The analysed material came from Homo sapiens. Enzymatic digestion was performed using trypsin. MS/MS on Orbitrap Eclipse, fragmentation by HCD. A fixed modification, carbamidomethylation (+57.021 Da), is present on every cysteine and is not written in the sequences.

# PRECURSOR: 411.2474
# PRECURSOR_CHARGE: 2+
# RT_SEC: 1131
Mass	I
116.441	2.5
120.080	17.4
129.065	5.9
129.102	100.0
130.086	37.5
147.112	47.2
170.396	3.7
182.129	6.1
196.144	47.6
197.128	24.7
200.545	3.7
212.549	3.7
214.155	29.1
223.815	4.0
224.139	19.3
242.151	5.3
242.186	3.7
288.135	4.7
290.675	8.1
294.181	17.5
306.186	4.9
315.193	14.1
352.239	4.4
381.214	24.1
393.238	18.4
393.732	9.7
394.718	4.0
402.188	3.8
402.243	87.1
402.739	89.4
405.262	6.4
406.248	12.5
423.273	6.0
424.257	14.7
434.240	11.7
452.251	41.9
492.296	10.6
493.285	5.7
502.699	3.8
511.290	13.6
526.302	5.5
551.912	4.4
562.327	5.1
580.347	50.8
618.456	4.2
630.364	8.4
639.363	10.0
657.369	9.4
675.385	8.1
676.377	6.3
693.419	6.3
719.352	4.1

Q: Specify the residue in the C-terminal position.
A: Residue: lysine (K).

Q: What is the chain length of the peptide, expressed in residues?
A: 7 residues.

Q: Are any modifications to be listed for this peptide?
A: No, none to report.

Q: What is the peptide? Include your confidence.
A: QIKASFK
Confidence: 99%
Not ruled out: none

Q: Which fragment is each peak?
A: 129.102 y1-H2O; 402.739 precursor-NH3++; 402.243 precursor-H2O++; 580.347 y5; 147.112 y1; 452.251 y4; 130.086 y1-NH3; 214.155 a2; 381.214 y3; 224.139 b2-H2O; 294.181 y2; 120.080 imm(F); 424.257 b4-NH3; 511.290 b5-NH3; 434.240 y4-H2O; 657.369 b6-H2O; 675.385 b6; 290.675 y5++; 423.273 b4-H2O; 242.151 b2; 562.327 y5-H2O; 352.239 b3-H2O; 242.186 int(IK)